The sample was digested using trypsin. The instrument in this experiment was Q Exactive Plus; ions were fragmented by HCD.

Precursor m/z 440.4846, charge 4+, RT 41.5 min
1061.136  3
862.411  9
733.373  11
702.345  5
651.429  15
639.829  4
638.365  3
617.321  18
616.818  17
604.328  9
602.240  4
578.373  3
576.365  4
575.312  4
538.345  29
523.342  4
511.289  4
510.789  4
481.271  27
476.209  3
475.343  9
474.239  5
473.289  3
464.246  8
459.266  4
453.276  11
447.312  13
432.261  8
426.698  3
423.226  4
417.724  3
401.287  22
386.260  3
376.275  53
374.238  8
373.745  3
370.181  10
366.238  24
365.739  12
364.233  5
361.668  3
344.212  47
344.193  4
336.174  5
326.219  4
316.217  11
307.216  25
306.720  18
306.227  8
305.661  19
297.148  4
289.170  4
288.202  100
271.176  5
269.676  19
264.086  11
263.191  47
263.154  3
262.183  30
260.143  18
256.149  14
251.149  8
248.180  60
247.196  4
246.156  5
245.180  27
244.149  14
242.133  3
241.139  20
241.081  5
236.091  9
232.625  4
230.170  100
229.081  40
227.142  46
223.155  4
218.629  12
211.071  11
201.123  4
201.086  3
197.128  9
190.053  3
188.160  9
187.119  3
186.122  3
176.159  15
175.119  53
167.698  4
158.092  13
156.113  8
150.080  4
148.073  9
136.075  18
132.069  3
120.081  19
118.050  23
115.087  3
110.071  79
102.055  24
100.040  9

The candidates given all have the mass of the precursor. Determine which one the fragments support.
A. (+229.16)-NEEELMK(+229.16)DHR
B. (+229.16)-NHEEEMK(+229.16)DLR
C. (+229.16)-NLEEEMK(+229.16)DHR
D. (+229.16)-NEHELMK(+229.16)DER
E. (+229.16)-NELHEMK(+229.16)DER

B: (+229.16)-NHEEEMK(+229.16)DLR. Match counts for b and y ions: 2 for A, 10 for B, 2 for C, 6 for D and 2 for E.

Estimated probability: 99%
Annotation: 102.06 imm E | 110.07 imm H | 158.09 y1-NH3 | 175.12 y1 | 230.17 intact tag | 232.63 b2-NH3^2 | 241.14 b2^2 | 271.18 y2-NH3 | 288.20 y2 | 297.15 b3-NH3^2 | 305.66 b3^2 | 316.22 a1 | 344.21 b1 | 361.67 b4-NH3^2 | 370.18 b4^2 | 453.28 a2 | 464.25 b2-NH3 | 481.27 b2 | 510.79 y6^2 | 511.29 y6^2+i | 575.31 y7^2 | 604.33 int. MK(+229.16)D | 639.83 y8^2 | 733.37 int. EMK(+229.16)D